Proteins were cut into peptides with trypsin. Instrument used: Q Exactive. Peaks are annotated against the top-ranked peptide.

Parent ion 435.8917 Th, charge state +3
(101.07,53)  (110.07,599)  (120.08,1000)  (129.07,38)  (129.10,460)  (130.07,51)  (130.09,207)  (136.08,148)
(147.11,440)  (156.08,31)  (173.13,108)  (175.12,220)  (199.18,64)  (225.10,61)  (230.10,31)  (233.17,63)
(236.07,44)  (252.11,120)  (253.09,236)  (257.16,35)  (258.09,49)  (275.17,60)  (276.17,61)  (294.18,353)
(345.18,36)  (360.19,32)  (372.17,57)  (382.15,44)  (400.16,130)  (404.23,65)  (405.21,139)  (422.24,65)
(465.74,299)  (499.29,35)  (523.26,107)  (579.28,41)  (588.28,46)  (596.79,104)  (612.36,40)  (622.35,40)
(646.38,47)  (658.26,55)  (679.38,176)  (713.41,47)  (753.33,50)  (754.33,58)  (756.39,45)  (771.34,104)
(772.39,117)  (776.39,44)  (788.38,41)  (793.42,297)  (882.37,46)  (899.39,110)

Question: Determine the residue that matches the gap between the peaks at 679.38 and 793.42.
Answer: Gap: 114.04 | Match: asparagine (N) | Residue mass: 114.04

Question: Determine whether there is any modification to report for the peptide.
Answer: Modifications to report: none.

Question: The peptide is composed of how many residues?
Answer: Peptide length = 11 residues.

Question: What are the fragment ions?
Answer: 147.11 is y(1), 294.18 is y(2), 422.24 is y(3), 622.35 is y(5), 679.38 is y(6), 793.42 is y(7), 465.74 is y(8)++, 523.26 is y(9)++, 596.79 is y(10)++, 771.34 is b(7), 129.10 is y(1)-H2O, 130.09 is y(1)-NH3, 276.17 is y(2)-H2O, 404.23 is y(3)-H2O, 405.21 is y(3)-NH3, 776.39 is y(7)-NH3, 588.28 is y(10)-NH3++, 753.33 is b(7)-H2O, 233.17 is a(2), 225.10 is internal-DH-CO, 252.11 is internal-HN, 253.09 is internal-DH, 400.16 is internal-FDH, 101.07 is Q immonium, 110.07 is H immonium, 120.08 is F immonium

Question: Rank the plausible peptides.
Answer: IFDHNGSLQFK
Confidence in the match: 0.99

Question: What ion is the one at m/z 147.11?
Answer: You are looking at y(1) at m/z 147.11, which corresponds to the last residue (K), charge 1+.

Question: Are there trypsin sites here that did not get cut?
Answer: Zero.